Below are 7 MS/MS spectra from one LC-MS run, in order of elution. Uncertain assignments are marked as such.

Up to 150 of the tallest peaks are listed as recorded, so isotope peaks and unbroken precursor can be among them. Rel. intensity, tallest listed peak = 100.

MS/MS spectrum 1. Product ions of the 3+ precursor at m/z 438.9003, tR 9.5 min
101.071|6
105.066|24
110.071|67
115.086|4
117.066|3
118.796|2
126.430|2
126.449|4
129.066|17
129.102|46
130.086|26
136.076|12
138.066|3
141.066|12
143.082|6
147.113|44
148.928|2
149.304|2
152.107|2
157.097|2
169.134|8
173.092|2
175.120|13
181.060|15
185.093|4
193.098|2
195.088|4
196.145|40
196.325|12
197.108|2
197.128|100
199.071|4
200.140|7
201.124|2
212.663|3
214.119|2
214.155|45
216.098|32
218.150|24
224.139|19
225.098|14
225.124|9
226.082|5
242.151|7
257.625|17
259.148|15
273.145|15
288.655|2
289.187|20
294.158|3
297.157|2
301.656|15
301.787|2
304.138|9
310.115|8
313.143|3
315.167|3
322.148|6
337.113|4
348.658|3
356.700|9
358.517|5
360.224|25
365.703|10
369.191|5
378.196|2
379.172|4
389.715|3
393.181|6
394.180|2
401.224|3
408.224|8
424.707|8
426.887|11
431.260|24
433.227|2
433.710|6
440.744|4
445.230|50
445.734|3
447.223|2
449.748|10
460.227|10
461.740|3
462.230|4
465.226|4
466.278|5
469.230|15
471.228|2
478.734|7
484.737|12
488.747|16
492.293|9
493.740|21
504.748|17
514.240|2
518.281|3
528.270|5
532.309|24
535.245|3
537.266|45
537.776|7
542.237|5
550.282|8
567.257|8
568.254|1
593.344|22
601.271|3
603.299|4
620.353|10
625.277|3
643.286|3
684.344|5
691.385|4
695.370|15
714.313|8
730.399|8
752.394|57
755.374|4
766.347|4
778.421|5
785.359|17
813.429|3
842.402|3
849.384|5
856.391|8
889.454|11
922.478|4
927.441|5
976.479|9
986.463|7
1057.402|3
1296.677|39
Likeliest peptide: QLPSHGYTAAAAK
Probability: 99%
Bond coverage: 11 of 12
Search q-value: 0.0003
Termini: one end was not made by the enzyme
Fragment ions: a1 (101.071), H immonium (110.071), internal-AA-CO (115.086), y1-H2O (129.102), y1-NH3 (130.086), Y immonium (136.076), internal-AA (143.082), y1 (147.113), internal-PS-CO (157.097), internal-TA (173.092), internal-PS (185.093), internal-HG (195.088), y2-H2O (200.140), y2-NH3 (201.124), internal-AAA (214.119), a2 (214.155), y2 (218.150), b2-H2O (224.139), internal-SH (225.098), b2-NH3 (225.124), b2 (242.151), b5-H2O++ (273.145), y3 (289.187), b6-H2O++ (301.656), internal-TAAA (315.167), y11+++ (358.517), y4 (360.224), internal-PSHG (379.172), b4-H2O (408.224), y5 (431.260), prec-NH3+++ (433.227), b8-H2O++ (433.710), y9++ (445.230), y9++ isotope (445.734), b9-H2O++ (469.230), y10++ (488.747), b10-H2O++ (504.748), y11-H2O++ (528.270), y6 (532.309), internal-PSHGY (542.237), internal-PSHGYT (643.286), y7 (695.370), y8 (752.394), b7-NH3 (766.347), y9 (889.454), y10 (976.479)

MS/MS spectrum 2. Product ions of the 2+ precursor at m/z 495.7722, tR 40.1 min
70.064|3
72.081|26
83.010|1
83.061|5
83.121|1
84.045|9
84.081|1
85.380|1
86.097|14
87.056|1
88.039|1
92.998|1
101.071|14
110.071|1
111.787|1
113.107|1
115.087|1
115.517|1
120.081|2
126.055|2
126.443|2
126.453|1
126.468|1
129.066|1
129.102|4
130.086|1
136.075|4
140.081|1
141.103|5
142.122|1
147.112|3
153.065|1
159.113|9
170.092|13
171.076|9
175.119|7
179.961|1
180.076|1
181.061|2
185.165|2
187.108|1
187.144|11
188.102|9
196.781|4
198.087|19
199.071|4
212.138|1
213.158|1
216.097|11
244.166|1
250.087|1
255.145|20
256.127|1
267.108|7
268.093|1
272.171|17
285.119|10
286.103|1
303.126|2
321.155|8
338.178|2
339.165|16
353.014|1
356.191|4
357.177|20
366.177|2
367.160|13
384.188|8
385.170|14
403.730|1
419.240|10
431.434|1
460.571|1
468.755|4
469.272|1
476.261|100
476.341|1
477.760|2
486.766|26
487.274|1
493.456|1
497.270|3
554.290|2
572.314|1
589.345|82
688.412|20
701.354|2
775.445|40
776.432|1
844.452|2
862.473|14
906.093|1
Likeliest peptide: QSSVLGFPR
Probability: 99%
Bond coverage: 8 of 8
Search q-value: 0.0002
Termini: one end was not made by the enzyme
Fragment ions: P immonium (70.064), V immonium (72.081), Q-NH3 immonium (84.045), L/I immonium (86.097), a1 (101.071), F immonium (120.081), internal-SV-CO (159.113), y1 (175.119), internal-VL-CO (185.165), internal-SV (187.108), a2 (188.102), b2-H2O (198.087), b2-NH3 (199.071), internal-VL (213.158), b2 (216.097), y2-NH3 (255.145), y2 (272.171), b3-H2O (285.119), b3-NH3 (286.103), b3 (303.126), b4-H2O (384.188), b4-NH3 (385.170), y3 (419.240), y4 (476.261), prec-H2O++ (486.766), b6-H2O (554.290), y5 (589.345), y6 (688.412), b7-H2O (701.354), y7 (775.445), y8 (862.473)

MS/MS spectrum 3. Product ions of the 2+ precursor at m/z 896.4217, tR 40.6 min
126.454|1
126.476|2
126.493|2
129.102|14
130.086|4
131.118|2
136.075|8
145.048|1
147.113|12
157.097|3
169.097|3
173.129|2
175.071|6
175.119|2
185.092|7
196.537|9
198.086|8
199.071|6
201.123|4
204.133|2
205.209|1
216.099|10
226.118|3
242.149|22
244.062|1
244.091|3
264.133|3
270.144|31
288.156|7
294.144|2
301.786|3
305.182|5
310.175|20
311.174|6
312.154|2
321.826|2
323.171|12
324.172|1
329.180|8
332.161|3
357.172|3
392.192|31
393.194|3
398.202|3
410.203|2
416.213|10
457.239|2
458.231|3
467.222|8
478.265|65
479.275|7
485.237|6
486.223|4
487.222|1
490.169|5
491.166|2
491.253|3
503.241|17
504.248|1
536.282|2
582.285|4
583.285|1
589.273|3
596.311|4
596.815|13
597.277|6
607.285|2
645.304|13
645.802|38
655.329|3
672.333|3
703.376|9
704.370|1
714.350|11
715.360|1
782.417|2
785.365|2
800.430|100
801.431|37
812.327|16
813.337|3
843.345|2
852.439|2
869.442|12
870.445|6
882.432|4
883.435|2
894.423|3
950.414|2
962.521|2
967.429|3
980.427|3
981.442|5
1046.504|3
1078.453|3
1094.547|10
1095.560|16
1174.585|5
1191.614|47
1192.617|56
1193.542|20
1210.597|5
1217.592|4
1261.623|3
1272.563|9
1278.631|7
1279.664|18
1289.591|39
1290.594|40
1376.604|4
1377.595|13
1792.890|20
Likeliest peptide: SSLQSPPQS[+79.9663]PPQPAYK
Probability: 99%
Bond coverage: 10 of 15
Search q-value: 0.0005
Fragment ions: y1-H2O (129.102), y1-NH3 (130.086), Y immonium (136.075), y1 (147.113), internal-SP-CO (157.097), internal-PA (169.097), internal-SL-CO (173.129), b2 (175.071), internal-SP (185.092), internal-QS-H2O (198.086), internal-SL (201.123), internal-QS (216.099), internal-PQ (226.118), internal-LQ (242.149), b3-H2O (270.144), b3 (288.156), y2 (310.175), internal-SLQ-H2O (311.174), internal-PPQ (323.171), internal-PPQ isotope (324.172), internal-SLQ (329.180), internal-PAY (332.161), b4-H2O (398.202), internal-QSPP (410.203), b4 (416.213), y4 (478.265), b5-H2O (485.237), b5-NH3 (486.223), b5-NH3 isotope (487.222), internal-PPQS[+79.9663] (490.169), b5 (503.241), b5 isotope (504.248), b6-H2O (582.285), b6-H2O isotope (583.285), y11-H3PO4++ (596.311), y11++ (645.304), y6 (703.376), y7 (800.430), y7 isotope (801.431), y8-H3PO4 (869.442), y8-H3PO4 isotope (870.445), b9-H3PO4 (894.423), y8 (967.429), y9-NH3 (1078.453), y11-H3PO4 (1191.614), y11-H3PO4 isotope (1192.617), y11-NH3 (1272.563), y11 (1289.591), y11 isotope (1290.594)

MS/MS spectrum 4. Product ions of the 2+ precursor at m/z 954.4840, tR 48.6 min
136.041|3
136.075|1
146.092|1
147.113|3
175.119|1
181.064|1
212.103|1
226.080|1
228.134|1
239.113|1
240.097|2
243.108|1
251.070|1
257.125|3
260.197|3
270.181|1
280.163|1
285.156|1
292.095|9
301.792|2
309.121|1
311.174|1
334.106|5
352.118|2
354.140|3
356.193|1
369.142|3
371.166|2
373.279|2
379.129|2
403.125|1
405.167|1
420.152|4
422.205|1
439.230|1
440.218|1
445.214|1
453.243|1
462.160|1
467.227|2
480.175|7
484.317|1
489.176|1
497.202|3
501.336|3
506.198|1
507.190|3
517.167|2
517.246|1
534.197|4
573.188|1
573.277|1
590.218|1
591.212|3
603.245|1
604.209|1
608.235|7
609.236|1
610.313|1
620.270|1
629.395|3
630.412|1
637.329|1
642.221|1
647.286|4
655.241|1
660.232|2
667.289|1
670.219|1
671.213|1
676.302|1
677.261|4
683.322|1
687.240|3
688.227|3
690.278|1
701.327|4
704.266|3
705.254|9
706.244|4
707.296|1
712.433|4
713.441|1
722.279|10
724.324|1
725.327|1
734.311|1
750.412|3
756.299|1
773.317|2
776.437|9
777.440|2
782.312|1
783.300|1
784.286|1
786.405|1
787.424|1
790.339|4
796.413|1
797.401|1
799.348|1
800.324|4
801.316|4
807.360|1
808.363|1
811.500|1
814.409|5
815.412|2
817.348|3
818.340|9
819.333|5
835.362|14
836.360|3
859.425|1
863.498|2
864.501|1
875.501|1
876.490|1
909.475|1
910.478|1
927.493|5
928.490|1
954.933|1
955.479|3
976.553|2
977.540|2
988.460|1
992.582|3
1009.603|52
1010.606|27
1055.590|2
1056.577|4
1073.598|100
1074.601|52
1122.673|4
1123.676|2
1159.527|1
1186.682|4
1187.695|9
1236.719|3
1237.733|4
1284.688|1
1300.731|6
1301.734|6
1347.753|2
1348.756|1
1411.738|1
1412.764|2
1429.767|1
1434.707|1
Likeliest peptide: TSM[+31.9898]QQNIPTVM[+15.9949]QQLLK
Probability: 85%
Bond coverage: 13 of 15
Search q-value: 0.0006
Fragment ions: y1 (147.113), internal-NI (228.134), internal-QN (243.108), internal-SM[+31.9898] (251.070), internal-QQ (257.125), y2 (260.197), internal-M[+31.9898]Q (292.095), b3-H2O (334.106), b3 (352.118), internal-QNI (356.193), internal-QQN (371.166), y3 (373.279), internal-SM[+31.9898]Q (379.129), internal-M[+31.9898]QQ (420.152), internal-PTVM[+15.9949] (445.214), internal-QNIP (453.243), b4-H2O (462.160), b4 (480.175), y4-NH3 (484.317), y4 (501.336), internal-SM[+31.9898]QQ (507.190), internal-M[+15.9949]QQL (517.246), internal-M[+31.9898]QQN (534.197), b5-H2O (590.218), b5-NH3 (591.212), b5 (608.235), b5 isotope (609.236), y5 (629.395), internal-PTVM[+15.9949]QQ (701.327), b6-H2O (704.266), b6-NH3 (705.254), y6-CH4SO (712.433), y6-CH4SO isotope (713.441), b6 (722.279), y6 (776.437), y6 isotope (777.440), y7-CH4SO (811.500), b7-H2O (817.348), b7-NH3 (818.340), b7 (835.362), b7 isotope (836.360), y7 (875.501), y8 (976.553), y9-CH4SO (1009.603), y9-CH4SO isotope (1010.606), y9-H2O (1055.590), y9-NH3 (1056.577), y9 (1073.598), y9 isotope (1074.601), y10 (1186.682), y11 (1300.731), y11 isotope (1301.734)

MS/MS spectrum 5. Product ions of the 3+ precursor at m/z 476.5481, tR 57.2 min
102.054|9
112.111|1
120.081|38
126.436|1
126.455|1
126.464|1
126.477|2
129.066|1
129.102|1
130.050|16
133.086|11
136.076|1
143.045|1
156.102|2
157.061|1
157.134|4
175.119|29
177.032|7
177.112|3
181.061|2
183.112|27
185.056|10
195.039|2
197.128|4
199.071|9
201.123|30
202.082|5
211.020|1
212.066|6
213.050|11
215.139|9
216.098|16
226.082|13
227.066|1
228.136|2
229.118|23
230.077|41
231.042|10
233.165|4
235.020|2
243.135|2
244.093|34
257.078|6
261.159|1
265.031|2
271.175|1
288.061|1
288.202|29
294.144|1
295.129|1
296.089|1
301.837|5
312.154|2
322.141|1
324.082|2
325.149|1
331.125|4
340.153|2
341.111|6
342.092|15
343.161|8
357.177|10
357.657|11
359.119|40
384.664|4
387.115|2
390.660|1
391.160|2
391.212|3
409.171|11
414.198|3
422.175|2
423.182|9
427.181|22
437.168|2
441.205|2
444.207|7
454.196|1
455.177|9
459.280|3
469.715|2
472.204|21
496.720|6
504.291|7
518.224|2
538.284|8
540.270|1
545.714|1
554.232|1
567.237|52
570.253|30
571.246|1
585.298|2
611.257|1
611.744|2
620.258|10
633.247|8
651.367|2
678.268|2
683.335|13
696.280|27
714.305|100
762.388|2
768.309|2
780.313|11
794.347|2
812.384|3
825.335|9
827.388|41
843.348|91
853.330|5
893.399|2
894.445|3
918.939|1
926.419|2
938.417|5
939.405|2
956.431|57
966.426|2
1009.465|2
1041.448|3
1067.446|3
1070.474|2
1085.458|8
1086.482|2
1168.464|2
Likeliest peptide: LDNEIFC[+305.0682]IR
Probability: 90%
Bond coverage: 7 of 8
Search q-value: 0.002
Fragment ions: E immonium (102.054), F immonium (120.081), y1 (175.119), a2 (201.123), b2 (229.118), y2-NH3 (271.175), y2 (288.202), b3-H2O (325.149), internal-DNE-H2O (341.111), b3 (343.161), internal-NEI (357.177), internal-DNE (359.119), y4++ (422.175), a4 (444.207), b4-H2O (454.196), b4-NH3 (455.177), b4 (472.204), y3-H2O (678.268), y3 (696.280), y4-H2O (825.335), y4 (843.348), y5-NH3 (939.405), y5 (956.431)

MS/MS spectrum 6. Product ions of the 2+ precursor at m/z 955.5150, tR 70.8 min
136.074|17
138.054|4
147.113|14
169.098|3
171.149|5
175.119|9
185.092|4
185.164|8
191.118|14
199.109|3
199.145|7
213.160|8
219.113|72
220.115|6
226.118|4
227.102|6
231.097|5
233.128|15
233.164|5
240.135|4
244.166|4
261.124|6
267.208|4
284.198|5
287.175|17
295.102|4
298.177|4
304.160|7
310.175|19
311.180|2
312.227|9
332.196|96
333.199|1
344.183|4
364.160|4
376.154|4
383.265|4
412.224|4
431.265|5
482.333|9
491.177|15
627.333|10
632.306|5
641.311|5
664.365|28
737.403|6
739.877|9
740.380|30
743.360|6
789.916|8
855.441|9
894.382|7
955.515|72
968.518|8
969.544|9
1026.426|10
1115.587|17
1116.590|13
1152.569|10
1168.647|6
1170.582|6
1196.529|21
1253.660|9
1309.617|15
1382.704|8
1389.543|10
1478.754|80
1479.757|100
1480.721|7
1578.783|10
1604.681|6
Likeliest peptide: FAIVPEHFILTTTEYK as its M+1 isotope
Probability: 99%
Bond coverage: 9 of 15
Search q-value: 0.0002
Fragment ions: Y immonium (136.074), y1 (147.113), internal-IV-CO (185.164), a2 (191.118), internal-PE-CO (199.109), internal-IV (213.160), b2 (219.113), b2 isotope (220.115), internal-PE (227.102), internal-TE (231.097), internal-AIV (284.198), y2 (310.175), y2 isotope (311.180), b3 (332.196), b3 isotope (333.199), internal-PEH (364.160), b4 (431.265), y5 (641.311), y12++ (739.877), y12++ isotope (740.380), y7 (855.441), y8 (968.518), y9 (1115.587), y9 isotope (1116.590), y12 (1478.754), y12 isotope (1479.757)

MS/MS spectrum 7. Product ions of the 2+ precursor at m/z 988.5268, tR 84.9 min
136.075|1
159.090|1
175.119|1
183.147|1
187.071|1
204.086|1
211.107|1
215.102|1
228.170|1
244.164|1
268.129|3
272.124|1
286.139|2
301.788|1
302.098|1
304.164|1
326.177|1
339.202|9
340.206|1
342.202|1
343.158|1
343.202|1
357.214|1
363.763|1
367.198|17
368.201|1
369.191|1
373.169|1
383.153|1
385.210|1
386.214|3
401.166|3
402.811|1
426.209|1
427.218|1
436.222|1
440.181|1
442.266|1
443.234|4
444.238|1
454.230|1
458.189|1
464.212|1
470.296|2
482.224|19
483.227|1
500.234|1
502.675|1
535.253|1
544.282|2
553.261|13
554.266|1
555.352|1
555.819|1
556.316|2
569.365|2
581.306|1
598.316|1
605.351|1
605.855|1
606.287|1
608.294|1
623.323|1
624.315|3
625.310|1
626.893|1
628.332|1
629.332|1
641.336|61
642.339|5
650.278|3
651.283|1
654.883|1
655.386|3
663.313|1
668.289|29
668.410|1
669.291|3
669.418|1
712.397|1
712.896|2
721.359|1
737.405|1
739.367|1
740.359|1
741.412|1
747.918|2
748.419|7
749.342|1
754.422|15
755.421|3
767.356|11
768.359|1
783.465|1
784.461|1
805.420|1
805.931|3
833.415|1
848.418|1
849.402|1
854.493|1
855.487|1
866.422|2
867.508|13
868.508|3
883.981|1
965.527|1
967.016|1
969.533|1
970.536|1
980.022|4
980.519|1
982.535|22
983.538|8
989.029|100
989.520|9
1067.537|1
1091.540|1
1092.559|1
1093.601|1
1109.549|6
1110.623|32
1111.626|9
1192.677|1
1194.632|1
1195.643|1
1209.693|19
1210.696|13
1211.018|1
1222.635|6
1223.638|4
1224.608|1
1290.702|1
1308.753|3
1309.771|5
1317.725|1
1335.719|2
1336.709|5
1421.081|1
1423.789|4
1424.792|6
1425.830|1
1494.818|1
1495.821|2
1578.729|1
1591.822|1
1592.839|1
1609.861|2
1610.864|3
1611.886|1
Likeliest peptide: IN[-17.0265]GVDADVVKDIIPTGPGGR
Probability: 70%
Fragment ions: y1 (175.119), internal-DA (187.071), b2 (211.107), internal-VD (215.102), internal-VK (228.170), b3 (268.129), internal-GVD (272.124), internal-VDA (286.139), internal-DAD (302.098), a4 (339.202), a4 isotope (340.206), internal-DII (342.202), internal-GVDA (343.158), internal-DII isotope (343.202), internal-KDI (357.214), b4 (367.198), y4-H2O (368.201), y4-NH3 (369.191), internal-ADVV (385.210), y4 (386.214), internal-VDAD (401.166), y5-NH3 (426.209), internal-DVVK (442.266), y5 (443.234), y5 isotope (444.238), a5 (454.230), b5-H2O (464.212), internal-KDII (470.296), b5 (482.224), b5 isotope (483.227), b6-H2O (535.253), y6 (544.282), b6 (553.261), b6 isotope (554.266), y11++ (555.819), y12++ (605.351), y7-H2O (623.323), y7-NH3 (624.315), y7 (641.336), y7 isotope (642.339), b7-H2O (650.278), b7-H2O isotope (651.283), y13++ (654.883), b7 (668.289), b7 isotope (669.291), y14++ (712.397), y15++ (747.918), b8-H2O (749.342), y8 (754.422), y8 isotope (755.421), b8 (767.356), b8 isotope (768.359), y16++ (805.420), b9-H2O (848.418), b9-NH3 (849.402), b9 (866.422), y9 (867.508), y9 isotope (868.508), prec-NH3++ (980.022), prec-NH3++ isotope (980.519), y10 (982.535), y10 isotope (983.538), b11-H2O (1091.540), y11-NH3 (1093.601), b11 (1109.549), y11 (1110.623), y11 isotope (1111.626), y12-NH3 (1192.677), a12 (1194.632), y12 (1209.693), y12 isotope (1210.696), b12 (1222.635), b12 isotope (1223.638), y13 (1308.753), b13 (1335.719), y14 (1423.789), y14 isotope (1424.792), y15 (1494.818), y15 isotope (1495.821), y16-H2O (1591.822), y16 (1609.861), y16 isotope (1610.864)

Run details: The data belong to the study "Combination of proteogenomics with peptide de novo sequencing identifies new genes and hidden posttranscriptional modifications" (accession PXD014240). The sample material stems from Sordaria macrospora. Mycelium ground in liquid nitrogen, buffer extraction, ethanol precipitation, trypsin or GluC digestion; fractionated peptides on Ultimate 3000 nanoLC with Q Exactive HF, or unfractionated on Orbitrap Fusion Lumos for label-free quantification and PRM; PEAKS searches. Conditions of this sample: strain: R19027 (wild type); genotype: wild type; genome: PRJNA391581; material: mycelium; time: 7 days; medium: BMM liquid medium; method: trypsin digestion, pH 8. Cleaved with trypsin.